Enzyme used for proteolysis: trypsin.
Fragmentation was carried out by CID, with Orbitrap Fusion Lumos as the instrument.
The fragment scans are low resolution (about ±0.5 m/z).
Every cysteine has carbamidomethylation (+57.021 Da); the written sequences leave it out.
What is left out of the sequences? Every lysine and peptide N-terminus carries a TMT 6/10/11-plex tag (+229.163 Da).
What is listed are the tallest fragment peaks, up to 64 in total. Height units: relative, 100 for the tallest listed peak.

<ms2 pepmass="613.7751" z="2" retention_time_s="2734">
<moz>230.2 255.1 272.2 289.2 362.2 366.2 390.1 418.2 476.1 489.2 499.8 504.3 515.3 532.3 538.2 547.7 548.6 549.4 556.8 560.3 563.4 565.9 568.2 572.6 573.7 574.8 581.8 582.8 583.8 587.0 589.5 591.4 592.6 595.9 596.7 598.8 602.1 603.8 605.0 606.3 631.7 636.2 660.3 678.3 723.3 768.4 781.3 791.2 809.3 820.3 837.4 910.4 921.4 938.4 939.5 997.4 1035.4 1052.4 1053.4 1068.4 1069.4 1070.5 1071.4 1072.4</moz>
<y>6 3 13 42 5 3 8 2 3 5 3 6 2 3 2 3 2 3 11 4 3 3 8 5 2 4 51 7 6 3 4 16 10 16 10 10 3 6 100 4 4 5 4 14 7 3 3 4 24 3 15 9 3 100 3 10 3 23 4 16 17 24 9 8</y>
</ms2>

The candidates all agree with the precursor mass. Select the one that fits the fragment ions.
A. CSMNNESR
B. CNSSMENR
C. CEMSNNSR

Option B, CNSSMENR.

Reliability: 0.99
Peaks accounted for: 289.2 [y2]; 418.2 [y3]; 636.2 [y5]; 723.3 [y6]; 837.4 [y7]; 504.3 [b2]; 591.4 [b3]; 678.3 [b4]; 809.3 [b5]; 938.4 [b6]; 1052.4 [b7]; 272.2 [y2-NH3]; 532.3 [y4-NH3]; 820.3 [y7-NH3]; 660.3 [b4-H2O]; 791.2 [b5-H2O]; 921.4 [b6-NH3]; 1035.4 [b7-NH3]; 781.3 [a5]; 910.4 [a6]; 605.0 [p-H2O²⁺]; 939.5 [b6 isotope]; 1053.4 [b7 isotope]